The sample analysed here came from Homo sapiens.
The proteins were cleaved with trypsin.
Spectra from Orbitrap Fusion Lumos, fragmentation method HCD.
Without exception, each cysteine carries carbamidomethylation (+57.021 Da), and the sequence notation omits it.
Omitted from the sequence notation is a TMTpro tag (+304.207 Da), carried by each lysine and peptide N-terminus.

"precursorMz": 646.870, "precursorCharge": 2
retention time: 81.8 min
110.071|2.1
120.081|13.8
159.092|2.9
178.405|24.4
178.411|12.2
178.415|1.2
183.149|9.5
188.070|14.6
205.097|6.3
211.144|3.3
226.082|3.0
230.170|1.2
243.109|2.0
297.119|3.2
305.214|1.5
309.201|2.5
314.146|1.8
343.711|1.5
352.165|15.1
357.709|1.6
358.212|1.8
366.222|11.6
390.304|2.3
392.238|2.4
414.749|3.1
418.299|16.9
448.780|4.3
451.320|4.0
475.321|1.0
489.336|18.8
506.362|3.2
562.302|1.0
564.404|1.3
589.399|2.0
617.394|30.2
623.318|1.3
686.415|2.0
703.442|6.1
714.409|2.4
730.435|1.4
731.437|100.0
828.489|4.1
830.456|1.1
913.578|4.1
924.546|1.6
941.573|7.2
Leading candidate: LAQNPLFW
Estimated probability: 99%
Share of listed intensity explained: 71% | Cleavages seen: 7 of 7 | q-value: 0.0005 | Source protein: Protein Hikeshi (HIKESHI, Q53FT3) | Location: 188-195 | Precursor neutral mass: 1291.725 Da
Matched peaks:
  205.097 y1+
  352.165 y2+
  562.302 y4+
  418.299 b1+
  489.336 b2+
  617.394 b3+
  731.437 b4+
  828.489 b5+
  941.573 b6+
  714.409 b4-NH3+
  924.546 b6-NH3+
  390.304 a1+
  589.399 a3+
  703.442 a4+
  913.578 a6+
  183.149 int PL-CO
  211.144 int PL
  243.109 int QN
  314.146 int AQN
  358.212 int PLF
  120.081 F immonium
  159.092 W immonium
  305.214 tag ion